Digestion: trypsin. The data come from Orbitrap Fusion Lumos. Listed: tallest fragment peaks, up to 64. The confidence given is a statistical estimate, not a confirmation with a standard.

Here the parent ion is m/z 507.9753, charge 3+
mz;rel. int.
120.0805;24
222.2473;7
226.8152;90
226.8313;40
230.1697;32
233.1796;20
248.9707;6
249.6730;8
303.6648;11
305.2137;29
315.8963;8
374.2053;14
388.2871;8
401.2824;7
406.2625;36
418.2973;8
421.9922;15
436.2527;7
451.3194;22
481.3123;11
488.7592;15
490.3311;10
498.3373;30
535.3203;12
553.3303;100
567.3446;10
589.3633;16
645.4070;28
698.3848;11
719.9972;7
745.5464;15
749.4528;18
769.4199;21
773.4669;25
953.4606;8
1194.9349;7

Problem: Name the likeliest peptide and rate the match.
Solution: {"(+304.21)-TFPVQFPLLR": "firm"}

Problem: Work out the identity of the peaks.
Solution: 553.33 -> b(2)+, 406.26 -> b(1)+, 498.34 -> y(4)+, 305.21 -> cleaved tag, 645.41 -> y(5)+, 773.47 -> y(6)+, 120.08 -> Imm-F, 749.45 -> b(4)+, 535.32 -> b(2)-H2O+, 481.31 -> y(4)-NH3+, 249.67 -> y(4)++, 401.28 -> y(3)+

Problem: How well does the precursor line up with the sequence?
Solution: By calculation the m/z is 507.9753, which means an error of +0.1 ppm.

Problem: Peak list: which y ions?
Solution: y3, y4, y5 and y6.